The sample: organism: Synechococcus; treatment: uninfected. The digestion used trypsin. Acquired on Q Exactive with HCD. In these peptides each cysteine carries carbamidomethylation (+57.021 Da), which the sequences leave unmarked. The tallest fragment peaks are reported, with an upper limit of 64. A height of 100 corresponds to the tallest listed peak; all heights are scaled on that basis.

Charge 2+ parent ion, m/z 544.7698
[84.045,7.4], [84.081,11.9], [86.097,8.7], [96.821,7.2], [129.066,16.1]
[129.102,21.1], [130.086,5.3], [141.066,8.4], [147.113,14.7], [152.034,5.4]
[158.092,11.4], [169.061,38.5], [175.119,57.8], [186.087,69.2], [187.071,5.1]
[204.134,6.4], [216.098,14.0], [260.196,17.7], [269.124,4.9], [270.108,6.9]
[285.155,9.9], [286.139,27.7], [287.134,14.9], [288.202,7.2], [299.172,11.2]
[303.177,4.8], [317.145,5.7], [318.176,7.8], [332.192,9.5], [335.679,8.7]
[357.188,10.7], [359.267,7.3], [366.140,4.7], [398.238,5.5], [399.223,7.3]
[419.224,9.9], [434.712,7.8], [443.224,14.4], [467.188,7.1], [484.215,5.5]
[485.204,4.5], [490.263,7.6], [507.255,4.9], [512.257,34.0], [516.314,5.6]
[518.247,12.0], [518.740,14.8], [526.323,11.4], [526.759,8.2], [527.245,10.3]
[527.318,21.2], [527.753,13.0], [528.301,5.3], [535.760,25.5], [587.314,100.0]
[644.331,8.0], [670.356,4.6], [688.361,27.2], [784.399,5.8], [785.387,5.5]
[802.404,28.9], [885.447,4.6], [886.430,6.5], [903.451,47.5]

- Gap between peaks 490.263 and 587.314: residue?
  It works out to 97.051, which fits proline (P) (residue mass 97.053).

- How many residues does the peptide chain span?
  Length: 12 residues.

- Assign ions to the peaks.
  587.314 -> y7, 186.087 -> b2, 903.451 -> y10, 169.061 -> b2-NH3, 802.404 -> y9, 688.361 -> y8, 535.760 -> precursor-H2O^2, 129.102 -> y1-H2O, 129.066 -> int GA, 287.134 -> b3, 147.113 -> y1, 443.224 -> y10-H2O^2, 216.098 -> int TN, 84.081 -> imm. K-NH3, 158.092 -> a2, 285.155 -> y7-H2O^2, 419.224 -> y5, 332.192 -> y4, 335.679 -> y8-H2O^2, 490.263 -> y6, 84.045 -> imm. Q-NH3, 270.108 -> b3-NH3, 886.430 -> y10-NH3, 784.399 -> y9-H2O, 317.145 -> int TNT, 484.215 -> b5-H2O, 130.086 -> y1-NH3, 507.255 -> y11-H2O^2, 269.124 -> b3-H2O, 670.356 -> y8-H2O, 885.447 -> y10-H2O

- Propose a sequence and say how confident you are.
  GQTNTPASGGAK (0.99)